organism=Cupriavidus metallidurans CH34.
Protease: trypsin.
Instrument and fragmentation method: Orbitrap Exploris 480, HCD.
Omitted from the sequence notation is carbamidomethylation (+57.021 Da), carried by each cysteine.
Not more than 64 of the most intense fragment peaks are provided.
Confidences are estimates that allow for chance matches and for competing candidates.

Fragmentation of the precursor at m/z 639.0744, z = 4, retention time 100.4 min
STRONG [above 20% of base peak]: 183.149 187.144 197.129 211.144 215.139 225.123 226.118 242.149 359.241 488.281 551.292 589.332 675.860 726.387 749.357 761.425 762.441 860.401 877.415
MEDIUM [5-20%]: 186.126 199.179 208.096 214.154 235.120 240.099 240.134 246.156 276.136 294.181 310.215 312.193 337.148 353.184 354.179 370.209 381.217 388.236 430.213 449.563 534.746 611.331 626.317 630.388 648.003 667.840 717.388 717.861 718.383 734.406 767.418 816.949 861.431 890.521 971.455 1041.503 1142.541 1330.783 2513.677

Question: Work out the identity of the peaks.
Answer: y2 (246.16); y3 (359.24); y4 (488.28); y5 (589.33); y6 (749.36); y7 (877.42); b2 (197.13); b3 (310.22); b11^2 (611.33); b12^2 (675.86); b13^2 (726.39); y7-17 (860.40); y7-18^2 (430.21); b13-18^2 (717.39); b13-17^2 (717.86); int PLT-18 (294.18); int PLT (312.19); int PQQ (354.18)

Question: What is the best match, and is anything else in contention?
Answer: VPLTLLQFHGDETPQQCTEIAR
Confidence: 99%
Alternatives: nothing close

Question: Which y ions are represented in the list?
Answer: y2, y3, y4, y5, y6 and y7.

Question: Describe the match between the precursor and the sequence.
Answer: The calculated value is m/z 639.0746, and the resulting error is -0.3 ppm.